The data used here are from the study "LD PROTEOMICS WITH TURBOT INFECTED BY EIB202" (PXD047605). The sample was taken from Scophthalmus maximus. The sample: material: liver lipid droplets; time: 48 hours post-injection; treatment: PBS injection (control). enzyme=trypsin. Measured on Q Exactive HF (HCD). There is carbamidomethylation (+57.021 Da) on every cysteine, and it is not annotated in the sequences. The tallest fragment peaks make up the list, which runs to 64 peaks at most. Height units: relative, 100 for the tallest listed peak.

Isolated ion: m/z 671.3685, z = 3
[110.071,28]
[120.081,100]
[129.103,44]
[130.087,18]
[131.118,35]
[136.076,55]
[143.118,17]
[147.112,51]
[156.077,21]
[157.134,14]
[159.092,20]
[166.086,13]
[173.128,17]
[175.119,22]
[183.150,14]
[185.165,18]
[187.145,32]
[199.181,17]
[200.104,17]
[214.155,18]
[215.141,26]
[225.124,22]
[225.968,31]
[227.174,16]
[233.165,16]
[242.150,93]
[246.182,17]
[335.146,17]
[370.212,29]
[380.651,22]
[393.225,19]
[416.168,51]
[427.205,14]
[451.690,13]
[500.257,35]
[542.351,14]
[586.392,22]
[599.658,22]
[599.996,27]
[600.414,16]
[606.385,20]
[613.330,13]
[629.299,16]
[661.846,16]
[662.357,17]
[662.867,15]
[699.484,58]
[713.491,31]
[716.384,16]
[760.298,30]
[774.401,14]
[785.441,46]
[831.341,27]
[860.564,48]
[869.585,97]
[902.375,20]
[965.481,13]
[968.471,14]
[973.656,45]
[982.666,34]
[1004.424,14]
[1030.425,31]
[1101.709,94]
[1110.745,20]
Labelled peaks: [(147.112, "y(1)+"), (246.182, "y(2)+"), (173.128, "y(3)++"), (586.392, "y(5)+"), (699.484, "y(6)+"), (869.585, "y(8)+"), (982.666, "y(9)+"), (242.150, "b(2)+"), (760.298, "b(6)+"), (831.341, "b(7)+"), (902.375, "b(8)+"), (1030.425, "b(9)+"), (129.103, "y(1)-H2O+"), (130.087, "y(1)-NH3+"), (225.124, "b(2)-NH3+"), (214.155, "a(2)+"), (370.212, "internal-AQLG")]
Top hit: LQDDCQAAQLGILQLVVK - 99%
Mods: only the fixed ones
Chemical formula: C87H150N24O28S
Calculated monoisotopic mass: 2011.0772 Da
Mass error: +3.2 ppm
Explained intensity: 34%
Backbone bonds with an ion: 11 of 17
Precursor neutral mass: 2011.084 Da
Stretches of unproven order: L1-Q2, D3-Q6, G11-I12, Q14-L15